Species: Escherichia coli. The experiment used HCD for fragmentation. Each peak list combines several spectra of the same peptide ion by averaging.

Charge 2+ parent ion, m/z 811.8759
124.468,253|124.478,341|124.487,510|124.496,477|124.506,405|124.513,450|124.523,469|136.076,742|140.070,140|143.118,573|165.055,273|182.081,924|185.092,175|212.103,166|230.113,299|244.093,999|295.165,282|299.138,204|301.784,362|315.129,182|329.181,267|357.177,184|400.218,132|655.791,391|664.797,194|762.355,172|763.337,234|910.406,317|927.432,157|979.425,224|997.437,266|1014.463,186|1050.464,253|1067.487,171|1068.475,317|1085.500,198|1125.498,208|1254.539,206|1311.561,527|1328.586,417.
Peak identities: 182.081 -> y1, 295.165 -> y2, 230.113 -> b2, 400.218 -> b4, 927.432 -> b8, 1014.463 -> b9, 1085.500 -> b10, 1328.586 -> b13, 664.797 -> b13++, 212.103 -> b2-H2O, 762.355 -> b7-H2O, 763.337 -> b7-NH3, 910.406 -> b8-NH3, 997.437 -> b9-NH3, 1067.487 -> b10-H2O, 1068.475 -> b10-NH3, 1125.498 -> b11-NH3, 1254.539 -> b12-NH3, 1311.561 -> b13-NH3, 655.791 -> b13-H2O++, 244.093 -> internal GEG, 315.129 -> internal AGEG, 357.177 -> internal GEGL, 136.076 -> imm Y
Putative peptide: QTLGQHDFSAGEGLY - 0.99
Explained intensity: 59%
Backbone bonds with an ion: 7 of 14
Protein match: Aspartate--ammonia ligase (asnA, P00963)
Taxon: Escherichia coli
Order taken from the database: Q1-T2, L3-G4, Q5-F8, G11-G13